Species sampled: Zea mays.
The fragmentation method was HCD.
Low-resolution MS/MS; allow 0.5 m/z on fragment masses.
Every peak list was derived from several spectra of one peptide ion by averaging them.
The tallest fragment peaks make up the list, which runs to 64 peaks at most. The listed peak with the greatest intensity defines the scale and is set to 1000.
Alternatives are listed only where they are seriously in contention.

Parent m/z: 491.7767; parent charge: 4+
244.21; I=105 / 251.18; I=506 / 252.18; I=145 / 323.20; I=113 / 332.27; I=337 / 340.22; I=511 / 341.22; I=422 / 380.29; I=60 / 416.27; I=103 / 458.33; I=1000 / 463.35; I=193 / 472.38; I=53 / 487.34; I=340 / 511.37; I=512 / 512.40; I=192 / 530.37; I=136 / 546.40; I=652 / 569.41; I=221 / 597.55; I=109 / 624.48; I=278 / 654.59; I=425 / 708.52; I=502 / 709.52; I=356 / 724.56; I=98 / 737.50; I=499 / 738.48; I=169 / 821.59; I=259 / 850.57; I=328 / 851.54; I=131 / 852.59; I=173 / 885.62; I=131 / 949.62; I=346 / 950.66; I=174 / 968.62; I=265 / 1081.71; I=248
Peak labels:
708.52: y6
821.59: y7
968.62: y8
1081.71: y9
654.59: y11^2
244.21: y2-H2O
511.37: b5-H2O
458.33: y4 or b4
487.34: p-H2O^4
512.40: b5-H2O 13C
Proposed peptide: TKLDAQPELFIHIVPDK (0.90)
Modifications: none
Molecular formula: C91H146N22O26
Monoisotopic mass: 1963.0779 Da
Explained intensity: 38%
Backbone bonds with an ion: 5 of 16
Residues the ladder does not order: T1-Q6, P7-E8, H12-K17